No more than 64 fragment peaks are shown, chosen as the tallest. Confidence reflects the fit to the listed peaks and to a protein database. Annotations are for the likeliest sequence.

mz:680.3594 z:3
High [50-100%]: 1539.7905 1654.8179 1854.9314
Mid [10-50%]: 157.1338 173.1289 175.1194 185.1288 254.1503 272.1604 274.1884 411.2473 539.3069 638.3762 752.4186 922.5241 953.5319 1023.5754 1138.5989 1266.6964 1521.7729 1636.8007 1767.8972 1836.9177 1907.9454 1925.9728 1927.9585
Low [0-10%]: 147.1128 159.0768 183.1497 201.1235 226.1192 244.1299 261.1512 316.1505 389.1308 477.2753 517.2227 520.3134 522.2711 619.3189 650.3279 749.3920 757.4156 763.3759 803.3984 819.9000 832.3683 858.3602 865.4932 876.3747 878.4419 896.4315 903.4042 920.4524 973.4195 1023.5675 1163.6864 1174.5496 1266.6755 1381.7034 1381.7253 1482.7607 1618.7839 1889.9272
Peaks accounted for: none
Ranked matches: unknown

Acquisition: The sample derives from Sordaria macrospora. Sample details: material: mycelium; medium: Sordaria Westergaard's medium with 50 nM biotin and 40 mg/L arginine; time: 4 days growth; treatment: biotin boost 10 µM, 30 min; extract: biotin affinity purification (Strep-Tactin). Proteolysis was carried out with trypsin. The spectra were recorded on Q Exactive HF. The software merged each recognised isotope cluster into one peak at charge 1.